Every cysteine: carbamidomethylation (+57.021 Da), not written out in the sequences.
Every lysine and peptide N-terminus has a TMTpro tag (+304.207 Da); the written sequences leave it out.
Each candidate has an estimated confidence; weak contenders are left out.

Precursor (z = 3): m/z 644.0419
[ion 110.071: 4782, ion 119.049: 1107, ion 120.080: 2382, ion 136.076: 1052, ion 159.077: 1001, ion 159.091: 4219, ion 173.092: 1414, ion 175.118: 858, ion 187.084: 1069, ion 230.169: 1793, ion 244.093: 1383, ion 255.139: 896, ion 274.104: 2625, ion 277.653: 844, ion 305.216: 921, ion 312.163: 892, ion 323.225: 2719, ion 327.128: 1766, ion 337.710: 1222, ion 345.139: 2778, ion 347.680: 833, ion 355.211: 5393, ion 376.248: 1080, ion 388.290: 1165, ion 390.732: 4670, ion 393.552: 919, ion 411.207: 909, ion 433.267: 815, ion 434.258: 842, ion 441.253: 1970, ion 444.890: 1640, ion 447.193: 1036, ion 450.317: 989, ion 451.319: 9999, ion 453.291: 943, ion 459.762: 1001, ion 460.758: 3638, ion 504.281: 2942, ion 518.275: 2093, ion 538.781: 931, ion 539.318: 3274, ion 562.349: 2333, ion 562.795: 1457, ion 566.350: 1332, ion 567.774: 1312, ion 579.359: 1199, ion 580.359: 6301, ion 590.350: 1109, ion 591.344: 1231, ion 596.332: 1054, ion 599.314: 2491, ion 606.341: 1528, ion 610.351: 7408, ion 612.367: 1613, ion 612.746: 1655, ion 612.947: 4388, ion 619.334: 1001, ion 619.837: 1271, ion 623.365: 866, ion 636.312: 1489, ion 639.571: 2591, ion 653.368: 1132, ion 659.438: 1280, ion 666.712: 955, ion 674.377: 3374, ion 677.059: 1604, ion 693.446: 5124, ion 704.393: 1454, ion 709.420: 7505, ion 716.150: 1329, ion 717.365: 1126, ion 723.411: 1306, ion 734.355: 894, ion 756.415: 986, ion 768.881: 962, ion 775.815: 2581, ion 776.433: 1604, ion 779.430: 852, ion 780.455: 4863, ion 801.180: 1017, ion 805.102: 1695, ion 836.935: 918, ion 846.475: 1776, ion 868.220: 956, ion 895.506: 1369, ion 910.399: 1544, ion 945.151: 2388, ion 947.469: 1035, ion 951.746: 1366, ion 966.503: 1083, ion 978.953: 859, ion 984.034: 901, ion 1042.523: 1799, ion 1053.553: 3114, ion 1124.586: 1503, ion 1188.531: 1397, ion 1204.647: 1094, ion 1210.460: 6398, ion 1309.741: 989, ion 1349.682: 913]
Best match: AYAVATGDALLEK
Chance of being right: 0.99
Close rivals: none
Elemental formula: C75[13C]14H146N16[15N]4O26 | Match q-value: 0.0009 | From protein: Galectin-3-binding protein (LGALS3BP, Q08380) | Taxon: Homo sapiens | Termini: one end was not made by the enzyme | Order not fixed by the main ion series: T6-D8
Labelled peaks: y1 = 451.319, y2 = 580.359, y3 = 693.446, b1 = 376.248, b2 = 539.318, b3 = 610.351, b4 = 709.420, b5 = 780.455, b8 = 1053.553, b9 = 1124.586, y2-H2O = 562.349, GDA internal = 244.093, TGD internal = 274.104, ATGD internal = 345.139, imm Y = 136.076, tag ion = 305.216

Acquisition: The material is from Homo sapiens. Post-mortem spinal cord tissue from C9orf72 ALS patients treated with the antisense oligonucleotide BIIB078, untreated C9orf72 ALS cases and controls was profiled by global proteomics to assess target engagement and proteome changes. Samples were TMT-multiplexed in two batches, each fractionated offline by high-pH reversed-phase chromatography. Peptides were generated by digestion with trypsin. Acquired on Orbitrap Astral with HCD.